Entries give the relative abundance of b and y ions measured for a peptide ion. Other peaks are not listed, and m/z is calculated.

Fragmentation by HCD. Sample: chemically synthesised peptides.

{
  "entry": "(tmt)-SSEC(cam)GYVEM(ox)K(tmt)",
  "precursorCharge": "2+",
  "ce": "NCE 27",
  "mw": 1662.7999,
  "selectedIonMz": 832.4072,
  "Mz": [317.202, 376.276, 404.234, 523.311, 533.277, 652.354, 693.307, 750.329, 751.422, 913.392, 971.507, 1012.461, 1131.538, 1141.503],
  "intensity": [639, 639, 270, 719, 999, 509, 430, 240, 300, 569, 210, 470, 340, 679],
  "assignment": ["b1", "y1", "b2", "y2", "b3", "y3", "b4", "b5", "y4", "b6", "y6", "b7", "y7", "b8"]
}

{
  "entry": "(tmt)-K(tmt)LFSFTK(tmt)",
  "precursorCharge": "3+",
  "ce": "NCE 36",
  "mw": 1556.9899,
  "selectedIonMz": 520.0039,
  "Mz": [294.218, 312.700, 350.760, 376.276, 424.294, 467.810, 477.323, 541.344, 587.428, 591.868, 624.392, 711.424, 847.581, 858.492, 934.613, 971.576, 1081.681, 1182.729],
  "intensity": [749, 10, 889, 460, 999, 639, 599, 290, 170, 240, 440, 829, 90, 430, 80, 320, 60, 50],
  "assignment": ["b1(2+)", "y3(2+)", "b2(2+)", "y1", "b3(2+)", "b4(2+)", "y2", "b5(2+)", "b1", "b6(2+)", "y3", "y4", "b3", "y5", "b4", "y6", "b5", "b6"]
}

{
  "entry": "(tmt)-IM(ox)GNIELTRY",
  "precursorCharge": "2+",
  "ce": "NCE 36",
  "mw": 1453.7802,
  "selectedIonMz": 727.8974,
  "Mz": [182.081, 338.182, 343.254, 439.230, 490.290, 547.311, 552.314, 637.360, 661.354, 681.357, 774.438, 794.441, 903.481, 908.484, 965.505, 1016.565, 1112.541, 1117.612],
  "intensity": [89, 253, 999, 164, 119, 45, 716, 75, 358, 239, 194, 134, 462, 104, 656, 104, 60, 60],
  "assignment": ["y1", "y2", "b1", "y3", "b2", "b3", "y4", "b9(2+)", "b4", "y5", "b5", "y6", "b6", "y7", "y8", "b7", "y9", "b8"]
}

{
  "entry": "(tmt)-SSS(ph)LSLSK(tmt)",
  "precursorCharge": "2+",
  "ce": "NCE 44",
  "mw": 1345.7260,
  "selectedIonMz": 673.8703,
  "Mz": [317.202, 376.276, 404.234, 463.308, 576.392, 663.424, 776.508],
  "intensity": [999, 989, 400, 949, 400, 509, 220],
  "assignment": ["b1", "y1", "b2", "y2", "y3", "y4", "y5"]
}

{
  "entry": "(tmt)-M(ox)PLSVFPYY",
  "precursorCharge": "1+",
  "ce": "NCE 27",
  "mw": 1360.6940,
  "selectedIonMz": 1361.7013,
  "Mz": [377.206, 442.197, 587.342, 589.266, 674.374, 773.443, 920.511, 985.503, 1017.564, 1180.627],
  "intensity": [200, 80, 110, 70, 180, 480, 999, 250, 40, 110],
  "assignment": ["b1", "y3", "b3", "y4", "b4", "b5", "b6", "y8", "b7", "b8"]
}

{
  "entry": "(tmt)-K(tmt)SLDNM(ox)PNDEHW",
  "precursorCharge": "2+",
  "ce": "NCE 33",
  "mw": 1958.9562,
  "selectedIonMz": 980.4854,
  "Mz": [205.097, 342.156, 471.199, 582.328, 586.226, 587.217, 587.428, 674.460, 687.876, 700.269, 745.390, 787.544, 797.321, 809.911, 878.440, 902.571, 944.357, 1016.614, 1058.400, 1163.649, 1173.427, 1373.543, 1374.745, 1489.772, 1618.815],
  "intensity": [30, 999, 270, 170, 100, 10, 290, 90, 40, 40, 450, 110, 490, 509, 539, 929, 30, 380, 100, 210, 20, 20, 20, 90, 70],
  "assignment": ["y1", "y2", "y3", "b6(2+)", "y4", "y9(2+)", "b1", "b2", "b8(2+)", "y5", "b9(2+)", "b3", "y6", "b10(2+)", "b11(2+)", "b4", "y7", "b5", "y8", "b6", "y9", "y11", "b8", "b9", "b10"]
}

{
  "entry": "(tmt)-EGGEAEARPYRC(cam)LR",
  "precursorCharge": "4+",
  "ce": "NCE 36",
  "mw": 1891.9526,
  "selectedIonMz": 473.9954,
  "Mz": [175.119, 288.203, 359.213, 364.535, 416.234, 431.228, 432.729, 448.234, 473.256, 474.242, 482.583, 512.256, 515.262, 535.926, 546.298, 573.621, 602.298, 610.819, 646.338, 673.335, 739.370, 767.881, 802.378, 803.386],
  "intensity": [60, 20, 40, 390, 60, 170, 100, 40, 210, 999, 20, 50, 10, 10, 20, 10, 380, 10, 30, 70, 10, 70, 90, 30],
  "assignment": ["y1", "y2", "b1", "y8(3+)", "b2", "y10(3+)", "y6(2+)", "y3", "b3", "y11(3+)", "b11(3+)", "y13(3+)", "b8(2+)", "b12(3+)", "y8(2+)", "b13(3+)", "b4", "y9(2+)", "y10(2+)", "b5", "y12(2+)", "y13(2+)", "b6", "b12(2+)"]
}

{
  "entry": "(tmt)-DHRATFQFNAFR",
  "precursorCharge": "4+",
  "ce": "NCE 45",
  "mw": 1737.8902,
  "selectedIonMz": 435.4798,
  "Mz": [175.119, 213.457, 237.136, 241.632, 270.819, 319.682, 322.187, 345.197, 355.201, 393.224, 405.725, 479.259, 482.256, 507.267, 543.288, 551.277, 654.336, 810.442, 957.510],
  "intensity": [759, 80, 30, 80, 20, 340, 290, 999, 110, 380, 230, 100, 150, 330, 80, 10, 100, 20, 20],
  "assignment": ["y1", "b3(3+)", "b4(3+)", "b2(2+)", "b5(3+)", "b3(2+)", "y2", "b1", "b4(2+)", "y3", "b5(2+)", "b6(2+)", "b2", "y4", "b7(2+)", "y9(2+)", "y5", "b5", "b6"]
}

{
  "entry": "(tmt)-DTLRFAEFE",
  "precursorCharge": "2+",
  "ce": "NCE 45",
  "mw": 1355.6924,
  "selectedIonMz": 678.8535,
  "Mz": [148.060, 295.129, 345.197, 358.219, 431.753, 446.245, 467.271, 531.793, 559.329, 715.430, 798.378, 911.462, 1012.510],
  "intensity": [583, 513, 916, 638, 111, 999, 83, 208, 555, 28, 42, 69, 278],
  "assignment": ["y1", "y2", "b1", "b4(2+)", "b5(2+)", "b2", "b6(2+)", "b7(2+)", "b3", "b4", "y6", "y7", "y8"]
}